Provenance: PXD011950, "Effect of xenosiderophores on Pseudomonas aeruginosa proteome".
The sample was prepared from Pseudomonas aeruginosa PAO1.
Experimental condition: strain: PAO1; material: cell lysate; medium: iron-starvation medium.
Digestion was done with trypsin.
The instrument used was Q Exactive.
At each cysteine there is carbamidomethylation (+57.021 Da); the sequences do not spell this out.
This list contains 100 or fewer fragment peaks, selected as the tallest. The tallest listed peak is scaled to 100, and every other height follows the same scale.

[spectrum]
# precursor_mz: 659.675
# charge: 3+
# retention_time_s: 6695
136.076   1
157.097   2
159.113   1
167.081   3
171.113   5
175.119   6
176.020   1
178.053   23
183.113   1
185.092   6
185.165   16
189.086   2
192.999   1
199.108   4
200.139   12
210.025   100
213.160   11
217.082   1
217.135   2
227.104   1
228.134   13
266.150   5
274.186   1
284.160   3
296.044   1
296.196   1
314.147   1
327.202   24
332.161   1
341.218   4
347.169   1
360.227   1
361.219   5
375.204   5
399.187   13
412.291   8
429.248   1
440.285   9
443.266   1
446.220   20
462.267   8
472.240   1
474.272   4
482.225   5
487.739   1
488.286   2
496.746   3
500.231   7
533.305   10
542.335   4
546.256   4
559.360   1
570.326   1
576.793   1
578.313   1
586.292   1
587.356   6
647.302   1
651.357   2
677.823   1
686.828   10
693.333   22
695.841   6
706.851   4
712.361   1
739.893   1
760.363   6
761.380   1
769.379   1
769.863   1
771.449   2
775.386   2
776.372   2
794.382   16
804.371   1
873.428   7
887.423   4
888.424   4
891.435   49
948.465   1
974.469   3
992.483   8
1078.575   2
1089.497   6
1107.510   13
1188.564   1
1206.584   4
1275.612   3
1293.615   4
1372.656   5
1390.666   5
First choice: VLNIFPSVDTPTCATSVR (99%)
Modifications: only the fixed ones | Chemical formula: C86H141N23O28S | Monoisotopic mass: 1976.0037 Da | Explained intensity: 67% | Cleavages seen: 16 of 17 | From protein: Thiol peroxidase (tpx, P57668) | Protein positions: 48-65 | Taxon: Pseudomonas aeruginosa
Fragment assignments: 157.097 -> PS-CO internal | 167.081 -> PS-H2O internal | 171.113 -> TP-CO internal | 175.119 -> y1+ | 185.092 -> PS internal | 185.165 -> a2+ | 189.086 -> TS internal | 199.108 -> TP internal | 200.139 -> LN-CO internal | 213.160 -> b2+ | 217.082 -> DT internal | 228.134 -> LN internal | 266.150 -> PSV-H2O internal | 274.186 -> y2+ | 284.160 -> PSV internal | 314.147 -> FPS-H2O internal | 327.202 -> b3+ | 332.161 -> FPS internal | 341.218 -> LNI internal | 347.169 -> y6++ | 361.219 -> y3+ | 375.204 -> NIF internal | 399.187 -> PSVD internal | 412.291 -> a4+ | 440.285 -> b4+ | 446.220 -> y8++ | 462.267 -> y4+ | 487.739 -> y9-H2O++ | 488.286 -> LNIF internal | 496.746 -> y9++ | 533.305 -> y5+ | 559.360 -> a5+ | 570.326 -> b5-NH3+ | 587.356 -> b5+ | 647.302 -> y12++ | 686.828 -> y13-H2O++ | 693.333 -> y6+ | 695.841 -> y13++ | 760.363 -> y14-H2O++ | 769.379 -> y14++ | 771.449 -> b7+ | 776.372 -> y7-H2O+ | 794.382 -> y7+ | 873.428 -> y8-H2O+ | 891.435 -> y8+ | 974.469 -> y9-H2O+ | 992.483 -> y9+ | 1089.497 -> y10-H2O+ | 1107.510 -> y10+ | 1188.564 -> y11-H2O+ | 1206.584 -> y11+ | 1275.612 -> y12-H2O+ | 1293.615 -> y12+ | 1372.656 -> y13-H2O+ | 1390.666 -> y13+